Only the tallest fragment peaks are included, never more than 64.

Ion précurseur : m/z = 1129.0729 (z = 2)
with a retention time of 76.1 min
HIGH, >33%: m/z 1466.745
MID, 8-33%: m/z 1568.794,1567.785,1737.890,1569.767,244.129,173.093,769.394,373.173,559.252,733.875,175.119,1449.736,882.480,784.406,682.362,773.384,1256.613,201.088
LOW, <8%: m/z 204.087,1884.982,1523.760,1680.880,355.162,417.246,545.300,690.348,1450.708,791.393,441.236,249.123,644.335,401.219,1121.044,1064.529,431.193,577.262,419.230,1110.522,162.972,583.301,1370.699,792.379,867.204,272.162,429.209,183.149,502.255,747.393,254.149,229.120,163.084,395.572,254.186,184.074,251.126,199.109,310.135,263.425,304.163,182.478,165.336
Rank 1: TAAEFGLTPIENMLSHQLER
Certainty: very high
PTMs: none; Calculated mass: 2256.1209 Da; Precursor error: +4.6 ppm; Share of listed intensity explained: 75%; Stretches of unproven order: T1-A2, P9-I10, E11-M13
Assignments:
m/z 173.093: b2
m/z 175.119: y1
m/z 199.109: internal TP
m/z 201.088: internal AE
m/z 244.129: b3
m/z 254.149: internal GLT-H2O
m/z 272.162: internal GLT
m/z 304.163: y2
m/z 355.162: b4-H2O
m/z 373.173: b4
m/z 417.246: y3
m/z 419.230: internal FGLT
m/z 441.236: internal TPIE
m/z 545.300: y4
m/z 559.252: b6-H2O
m/z 577.262: b6
m/z 682.362: y5
m/z 690.348: b7
m/z 733.875: y12²⁺
m/z 769.394: y6
m/z 773.384: b8-H2O
m/z 784.406: y13²⁺
m/z 791.393: b8
m/z 882.480: y7
m/z 1110.522: y9-NH3
m/z 1256.613: y10
m/z 1449.736: y12-NH3
m/z 1466.745: y12
m/z 1567.785: y13
m/z 1568.794: y13 13C
m/z 1680.880: y14
m/z 1737.890: y15
m/z 1884.982: y16

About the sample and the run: Protease for the digest: trypsin. How were the ions fragmented? By HCD.